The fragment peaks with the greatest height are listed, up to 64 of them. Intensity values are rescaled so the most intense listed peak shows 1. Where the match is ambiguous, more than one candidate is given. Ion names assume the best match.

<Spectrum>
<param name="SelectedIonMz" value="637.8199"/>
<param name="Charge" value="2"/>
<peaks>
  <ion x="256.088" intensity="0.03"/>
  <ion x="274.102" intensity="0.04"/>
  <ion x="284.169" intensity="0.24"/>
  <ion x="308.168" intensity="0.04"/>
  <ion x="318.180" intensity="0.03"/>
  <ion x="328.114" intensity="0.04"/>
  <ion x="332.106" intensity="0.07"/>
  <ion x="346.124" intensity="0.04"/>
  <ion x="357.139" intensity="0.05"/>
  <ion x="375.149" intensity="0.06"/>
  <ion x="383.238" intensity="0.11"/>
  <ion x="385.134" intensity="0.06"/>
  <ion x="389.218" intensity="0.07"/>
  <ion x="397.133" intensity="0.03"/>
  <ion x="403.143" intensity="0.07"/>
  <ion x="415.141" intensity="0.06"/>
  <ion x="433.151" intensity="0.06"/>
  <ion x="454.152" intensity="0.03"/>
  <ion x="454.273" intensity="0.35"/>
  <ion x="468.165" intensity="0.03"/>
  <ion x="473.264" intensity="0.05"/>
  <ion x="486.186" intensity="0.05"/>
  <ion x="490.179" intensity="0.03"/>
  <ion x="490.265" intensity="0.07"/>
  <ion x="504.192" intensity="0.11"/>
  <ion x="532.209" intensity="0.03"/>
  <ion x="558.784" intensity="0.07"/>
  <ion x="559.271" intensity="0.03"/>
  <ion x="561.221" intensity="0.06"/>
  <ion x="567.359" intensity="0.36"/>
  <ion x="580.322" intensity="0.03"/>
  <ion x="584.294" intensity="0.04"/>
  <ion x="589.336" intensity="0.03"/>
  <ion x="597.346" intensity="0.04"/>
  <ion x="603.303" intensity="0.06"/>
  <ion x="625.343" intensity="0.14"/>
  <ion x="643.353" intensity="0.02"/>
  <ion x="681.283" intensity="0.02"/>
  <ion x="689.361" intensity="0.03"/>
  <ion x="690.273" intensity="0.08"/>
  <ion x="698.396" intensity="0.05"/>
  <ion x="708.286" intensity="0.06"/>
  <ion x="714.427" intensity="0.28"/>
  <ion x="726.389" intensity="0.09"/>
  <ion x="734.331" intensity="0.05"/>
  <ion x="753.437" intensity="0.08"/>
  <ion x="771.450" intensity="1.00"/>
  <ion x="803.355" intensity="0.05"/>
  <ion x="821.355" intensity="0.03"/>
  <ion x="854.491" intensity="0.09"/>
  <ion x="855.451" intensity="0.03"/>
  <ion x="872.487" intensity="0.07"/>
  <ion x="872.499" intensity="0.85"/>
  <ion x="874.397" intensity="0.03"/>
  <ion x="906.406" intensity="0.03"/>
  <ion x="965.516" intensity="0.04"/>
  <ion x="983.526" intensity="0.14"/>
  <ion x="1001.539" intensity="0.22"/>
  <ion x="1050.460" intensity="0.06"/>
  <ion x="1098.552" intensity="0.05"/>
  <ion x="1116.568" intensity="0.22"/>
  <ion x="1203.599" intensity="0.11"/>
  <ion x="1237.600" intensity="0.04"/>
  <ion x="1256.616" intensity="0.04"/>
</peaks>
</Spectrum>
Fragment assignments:
y7: 771.45
y8: 872.50
y5: 567.36
y4: 454.27
y6: 714.43
y2: 284.17
y10: 1116.57
y9: 1001.54
y9-H2O: 983.53
y3: 383.24
b5: 504.19
y11: 1203.60
y8-H2O: 854.49
b7-H2O: 690.27
internal SDE: 332.11
internal GFIA: 389.22
y10^2: 558.78
b4: 403.14
a4: 375.15
b4-H2O: 385.13
internal SDET: 433.15
b7: 708.29
b6: 561.22
b5-H2O: 486.19
b8-H2O: 803.36
y10-H2O: 1098.55
b3: 274.10
internal DET: 346.12
internal DET-H2O: 328.11
internal AVH: 308.17
b3-H2O: 256.09
b9-H2O: 874.40
b8: 821.36
internal GFI: 318.18
Peptide call: ASDETGFIAVHK
Confidence in the match: very strong
PTMs: none | Molecular formula: C56H87N15O19 | Theoretical neutral mass: 1273.6303 Da | Bonds covered: 10 of 11 | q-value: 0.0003 | Protein: Bifunctional epoxide hydrolase 2 (Ephx2, P34914) | Residues the ladder does not order: H11-K12

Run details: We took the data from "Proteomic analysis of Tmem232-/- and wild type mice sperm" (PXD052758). The sample analysed here came from Mus musculus. Experimental condition: material: sperm from caudal epididymis; time: 8 weeks old; multiplexed genotypes: Tmem232 knockout and wild type. The proteins underwent trypsin digestion. Spectrometer: timsTOF Pro. Note that fragments of known charge are reported as if singly charged.